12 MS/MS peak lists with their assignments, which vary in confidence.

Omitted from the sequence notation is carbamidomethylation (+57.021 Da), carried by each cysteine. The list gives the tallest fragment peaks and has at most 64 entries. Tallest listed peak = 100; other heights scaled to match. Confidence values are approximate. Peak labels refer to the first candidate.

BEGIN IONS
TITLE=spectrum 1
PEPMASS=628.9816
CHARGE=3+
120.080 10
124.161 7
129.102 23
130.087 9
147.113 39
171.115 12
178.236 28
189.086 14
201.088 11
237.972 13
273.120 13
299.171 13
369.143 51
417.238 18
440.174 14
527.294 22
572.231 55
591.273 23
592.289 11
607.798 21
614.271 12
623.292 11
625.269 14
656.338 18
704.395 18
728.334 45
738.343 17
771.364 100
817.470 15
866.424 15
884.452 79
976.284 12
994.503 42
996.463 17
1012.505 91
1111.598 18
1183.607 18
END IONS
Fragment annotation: y1 (147.113), y5 (527.294), y6 (656.338), y7 (771.364), y8 (884.452), y9 (1012.505), y1-H2O (129.102), y1-NH3 (130.087), y9-H2O (994.503), b6-H2O (572.231), a2 (189.086), internal AV (171.115), internal SNA (273.120), internal NAL (299.171)
Ranked matches: {"ESTSNALAVQLDESGHVK": 0.90}

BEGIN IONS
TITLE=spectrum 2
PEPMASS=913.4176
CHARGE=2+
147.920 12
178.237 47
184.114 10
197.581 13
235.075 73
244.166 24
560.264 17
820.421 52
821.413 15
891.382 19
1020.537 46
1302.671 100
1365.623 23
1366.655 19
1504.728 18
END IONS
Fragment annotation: y2 (244.166), y5 (560.264), y7 (820.421), y9 (1020.537), y12 (1302.671), y14 (1504.728), b2 (235.075)
Ranked matches: {"M[Oxidation]SSSDPNASIFLNDSPK": 0.90}

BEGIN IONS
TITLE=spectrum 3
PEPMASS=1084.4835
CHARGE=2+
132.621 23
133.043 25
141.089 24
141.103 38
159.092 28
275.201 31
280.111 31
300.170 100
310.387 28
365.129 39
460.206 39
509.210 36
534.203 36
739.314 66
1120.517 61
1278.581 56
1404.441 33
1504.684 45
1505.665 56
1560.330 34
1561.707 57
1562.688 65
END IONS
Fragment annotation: y4 (509.210), y6 (739.314), y10 (1120.517), y12 (1278.581), y14 (1504.684), y15 (1561.707), b2 (300.170), b3 (460.206), internal CFG (365.129), Imm-C(cam) (133.043), Imm-W (159.092)
Ranked matches: {"IWCFGPEGTGPNIMVDCSK": 0.90}

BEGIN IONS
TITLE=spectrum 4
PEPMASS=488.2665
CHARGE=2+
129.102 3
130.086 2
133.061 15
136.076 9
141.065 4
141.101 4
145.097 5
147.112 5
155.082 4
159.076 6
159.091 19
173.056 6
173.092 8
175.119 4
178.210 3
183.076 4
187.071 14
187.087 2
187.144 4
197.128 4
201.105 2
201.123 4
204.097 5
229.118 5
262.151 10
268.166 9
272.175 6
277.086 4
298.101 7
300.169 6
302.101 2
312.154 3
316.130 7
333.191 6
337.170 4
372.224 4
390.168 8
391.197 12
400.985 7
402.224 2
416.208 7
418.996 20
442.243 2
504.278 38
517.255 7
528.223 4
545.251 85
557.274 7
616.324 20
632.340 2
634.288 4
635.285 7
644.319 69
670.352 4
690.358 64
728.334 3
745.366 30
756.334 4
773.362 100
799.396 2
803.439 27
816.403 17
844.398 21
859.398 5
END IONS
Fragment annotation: y1 (175.119), y2 (262.151), y3 (391.197), y4 (504.278), y5 (690.358), y6 (803.439), y6(2+) (402.224), b2 (173.092), y5-NH3(2+) (337.170), b2-H2O (155.082), b3-H2O (268.166), a2 (145.097), Imm-W (159.091)
Ranked matches: {"ATLWIESR": 0.99}

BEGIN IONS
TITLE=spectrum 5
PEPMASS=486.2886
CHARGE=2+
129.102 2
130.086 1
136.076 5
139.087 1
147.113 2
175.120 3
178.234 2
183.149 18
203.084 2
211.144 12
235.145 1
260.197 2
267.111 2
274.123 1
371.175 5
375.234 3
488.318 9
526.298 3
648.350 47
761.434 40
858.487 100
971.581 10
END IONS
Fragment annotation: y1 (175.120), y3 (375.234), y4 (488.318), y5 (648.350), y6 (761.434), y7 (858.487), b2 (211.144), a2 (183.149), internal LC (274.123), internal PLC (371.175)
Ranked matches: {"IPLCLTVR": 0.99}

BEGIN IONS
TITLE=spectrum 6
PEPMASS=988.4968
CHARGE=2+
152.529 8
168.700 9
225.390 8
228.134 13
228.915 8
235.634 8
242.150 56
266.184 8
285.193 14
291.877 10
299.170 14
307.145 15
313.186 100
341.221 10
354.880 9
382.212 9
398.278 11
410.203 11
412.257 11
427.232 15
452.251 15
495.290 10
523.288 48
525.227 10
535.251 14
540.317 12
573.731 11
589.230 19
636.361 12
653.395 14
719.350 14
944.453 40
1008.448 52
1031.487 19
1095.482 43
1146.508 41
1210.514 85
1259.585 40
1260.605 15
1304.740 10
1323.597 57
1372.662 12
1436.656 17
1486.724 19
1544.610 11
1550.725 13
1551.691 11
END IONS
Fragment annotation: y2 (307.145), y4 (535.251), y8 (1008.448), y9 (1095.482), y10 (1210.514), y11 (1323.597), y12 (1436.656), y13 (1550.725), b3 (242.150), b4 (313.186), b6 (540.317), b7 (653.395), y9-CH4SO (1031.487), y10-CH4SO (1146.508), y13-CH4SO (1486.724), y17-NH3(2+) (944.453), b6-NH3 (523.288), b7-NH3 (636.361), a4 (285.193), internal IN (228.134), internal AIN (299.170), internal IAIN (412.257), internal PQTM[Oxidation]D (589.230)
Ranked matches: {"AGIAINLIDSPQTM[Oxidation]DICK": 0.99}

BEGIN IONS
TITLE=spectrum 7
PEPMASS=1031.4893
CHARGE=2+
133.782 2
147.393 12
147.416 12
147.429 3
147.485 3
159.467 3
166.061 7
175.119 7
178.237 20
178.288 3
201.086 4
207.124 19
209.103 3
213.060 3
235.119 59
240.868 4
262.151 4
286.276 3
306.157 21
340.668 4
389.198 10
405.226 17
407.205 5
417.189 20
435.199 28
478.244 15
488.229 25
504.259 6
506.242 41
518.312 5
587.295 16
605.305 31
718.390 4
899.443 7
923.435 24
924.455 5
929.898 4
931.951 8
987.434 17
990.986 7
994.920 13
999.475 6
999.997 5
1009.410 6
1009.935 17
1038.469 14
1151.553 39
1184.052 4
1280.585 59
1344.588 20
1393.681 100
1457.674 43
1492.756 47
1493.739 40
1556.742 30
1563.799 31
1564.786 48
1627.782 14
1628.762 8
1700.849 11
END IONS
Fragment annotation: y1 (175.119), y2 (262.151), y8 (987.434), y11 (1344.588), y12 (1457.674), y13 (1556.742), y14 (1627.782), b2 (201.086), b4 (435.199), b5 (506.242), b6 (605.305), b7 (718.390), y8-CH4SO (923.435), y9-CH4SO (1038.469), y10-CH4SO (1151.553), y11-CH4SO (1280.585), y12-CH4SO (1393.681), y15-CH4SO (1700.849), b4-H2O (417.189), b5-H2O (488.229), b6-H2O (587.295), a4 (407.205), a5 (478.244), internal APH (306.157), internal PHAV (405.226), internal PHAVI (518.312)
Ranked matches: {"EAPHAVIELDNYGM[Oxidation]PFSR": 0.90}

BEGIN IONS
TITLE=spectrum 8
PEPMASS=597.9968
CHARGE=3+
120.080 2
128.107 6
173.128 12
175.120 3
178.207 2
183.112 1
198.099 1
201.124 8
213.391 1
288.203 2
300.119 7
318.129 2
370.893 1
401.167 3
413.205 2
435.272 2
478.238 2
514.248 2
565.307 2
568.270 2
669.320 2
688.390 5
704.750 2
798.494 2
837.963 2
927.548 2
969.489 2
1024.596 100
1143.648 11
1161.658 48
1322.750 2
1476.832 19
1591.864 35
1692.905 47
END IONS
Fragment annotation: y1 (175.120), y2 (288.203), y3 (435.272), y6 (798.494), y7 (927.548), y8 (1024.596), y9 (1161.658), y11(2+) (688.390), y12 (1476.832), y13 (1591.864), y14 (1692.905), b2 (201.124), y9-H2O (1143.648), y14-H2O(2+) (837.963), b2-H2O (183.112), a2 (173.128), internal TDT-H2O (300.119), internal TDT (318.129), Imm-F (120.080)
Ranked matches: {"VTDTTIHPELLHFIR": 0.99}

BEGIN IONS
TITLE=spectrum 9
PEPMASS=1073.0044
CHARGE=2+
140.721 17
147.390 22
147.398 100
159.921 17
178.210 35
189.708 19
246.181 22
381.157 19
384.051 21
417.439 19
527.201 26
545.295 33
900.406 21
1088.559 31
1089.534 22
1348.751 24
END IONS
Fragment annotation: y2 (246.181), y5 (545.295), b4 (527.201)
Ranked matches: {"[Gln->pyro-Glu]-QFHMTDM[Oxidation]LNAADIIPSDVK": 0.40, "[Gln->pyro-Glu]-QFHM[Oxidation]TDMLNAADIIPSDVK": 0.20}
Same sequence; the site is what is uncertain.

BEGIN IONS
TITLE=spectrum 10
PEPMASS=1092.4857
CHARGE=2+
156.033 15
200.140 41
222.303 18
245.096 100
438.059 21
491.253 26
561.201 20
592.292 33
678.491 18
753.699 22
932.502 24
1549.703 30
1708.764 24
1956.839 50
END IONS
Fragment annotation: y4 (491.253), y5 (592.292), y8 (932.502), y13 (1549.703), y16 (1956.839), a2 (200.140), internal PM[Oxidation] (245.096)
Ranked matches: {"NIPM[Oxidation]YEDDEEVQITTENK": 0.90}

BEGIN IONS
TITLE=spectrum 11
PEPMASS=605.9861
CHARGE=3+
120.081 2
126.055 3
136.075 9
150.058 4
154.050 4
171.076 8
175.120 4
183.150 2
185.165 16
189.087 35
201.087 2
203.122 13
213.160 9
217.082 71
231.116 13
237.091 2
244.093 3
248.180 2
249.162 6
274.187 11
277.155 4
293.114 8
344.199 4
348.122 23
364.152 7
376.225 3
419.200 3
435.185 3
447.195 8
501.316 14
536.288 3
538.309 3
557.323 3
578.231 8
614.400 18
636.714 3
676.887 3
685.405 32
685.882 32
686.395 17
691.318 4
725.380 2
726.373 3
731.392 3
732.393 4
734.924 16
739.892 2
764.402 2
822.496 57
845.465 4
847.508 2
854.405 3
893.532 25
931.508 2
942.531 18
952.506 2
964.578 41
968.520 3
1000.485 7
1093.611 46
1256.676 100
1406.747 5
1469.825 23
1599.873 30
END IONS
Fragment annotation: y1 (175.120), y4 (501.316), y5 (614.400), y7 (822.496), y8 (893.532), y9 (964.578), y10 (1093.611), y11 (1256.676), y13(2+) (734.924), y14 (1599.873), b2 (217.082), b3 (348.122), b4 (447.195), y10-H2O(2+) (538.309), a2 (189.087), a4 (419.200), internal VI-CO (185.165), internal EA (201.087), internal MV-CO (203.122), internal VI (213.160), internal MV (231.116), internal IY-CO (249.162), internal IY (277.155), internal YE (293.114), internal MVI (344.199), internal YEA (364.152), internal VIY (376.225), internal YEAA (435.185), Imm-Y (136.075)
Ranked matches: {"SEMVIYEAAHAIVNLR": 0.99}

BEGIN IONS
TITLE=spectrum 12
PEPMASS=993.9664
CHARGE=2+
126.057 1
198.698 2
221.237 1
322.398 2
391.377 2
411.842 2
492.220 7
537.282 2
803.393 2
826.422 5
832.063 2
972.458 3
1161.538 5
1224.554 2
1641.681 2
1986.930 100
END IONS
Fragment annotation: y8 (826.422), y12 (1224.554), b4 (492.220), b11 (1161.538), y5-NH3 (537.282), b9-NH3 (972.458), p (1986.930)
Ranked matches: {"GRYDSLAPEGDGNTPGPQR": 0.60}

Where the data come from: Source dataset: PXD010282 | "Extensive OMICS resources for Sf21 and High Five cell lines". Species listed for the study: Spodoptera frugiperda and Trichoplusia ni. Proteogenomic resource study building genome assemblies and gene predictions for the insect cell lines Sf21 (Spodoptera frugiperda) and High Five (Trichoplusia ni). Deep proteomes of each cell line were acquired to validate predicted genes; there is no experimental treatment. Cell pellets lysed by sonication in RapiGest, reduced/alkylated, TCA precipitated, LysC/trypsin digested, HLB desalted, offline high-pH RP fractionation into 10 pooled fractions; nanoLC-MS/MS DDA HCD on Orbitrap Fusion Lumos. Enzymatic digestion was performed using trypsin. The software merged each recognised isotope cluster into one peak at charge 1.